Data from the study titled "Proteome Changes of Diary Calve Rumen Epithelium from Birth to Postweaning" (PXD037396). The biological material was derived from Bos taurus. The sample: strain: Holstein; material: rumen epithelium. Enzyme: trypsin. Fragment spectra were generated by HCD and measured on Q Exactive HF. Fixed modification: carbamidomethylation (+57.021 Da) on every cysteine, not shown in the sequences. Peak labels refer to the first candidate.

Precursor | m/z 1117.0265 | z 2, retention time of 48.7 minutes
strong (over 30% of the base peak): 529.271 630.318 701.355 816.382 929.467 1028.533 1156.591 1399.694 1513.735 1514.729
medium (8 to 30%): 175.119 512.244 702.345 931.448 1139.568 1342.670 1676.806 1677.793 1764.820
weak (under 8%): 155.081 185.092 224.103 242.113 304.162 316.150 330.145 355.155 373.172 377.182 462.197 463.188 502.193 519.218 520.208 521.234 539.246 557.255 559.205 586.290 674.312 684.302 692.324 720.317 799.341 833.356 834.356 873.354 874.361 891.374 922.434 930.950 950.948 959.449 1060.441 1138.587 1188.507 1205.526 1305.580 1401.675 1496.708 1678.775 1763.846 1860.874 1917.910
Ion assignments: {"y1": 175.119, "y2": 304.162, "y4": 529.271, "y5": 630.318, "y6": 701.355, "y7": 816.382, "y8": 929.467, "y9": 1028.533, "y10": 1156.591, "y11": 1342.670, "y12": 1399.694, "y13": 1513.735, "y14": 1676.806, "y16": 1860.874, "y16++": 930.950, "y17": 1917.910, "y17++": 959.449, "b3": 316.150, "b4": 373.172, "b6": 557.255, "b7": 720.317, "b8": 834.356, "b9": 891.374, "b11": 1205.526, "y4-NH3": 512.244, "y10-H2O": 1138.587, "y10-NH3": 1139.568, "y13-NH3": 1496.708, "y16-NH3++": 922.434, "y17-NH3++": 950.948, "b6-H2O": 539.246, "b9-NH3": 874.361, "b10-NH3": 1060.441, "a7": 692.324, "int GP": 155.081, "int PS": 185.092, "int GPS-H2O": 224.103, "int GPS": 242.113, "int PSYN": 462.197, "int PSYNG": 519.218, "y13 iso1": 1514.729}
Candidate: SDLGPSYNGWQVLDATPQER (prob. 0.99)
Modifications: none; Cleavages seen: 15 of 19; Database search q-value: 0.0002; From protein: Protein-glutamine gamma-glutamyltransferase E (TGM3, A6QP57); Location: 340-359; Protein's organism: Bos taurus; Measured neutral mass: 2232.038 Da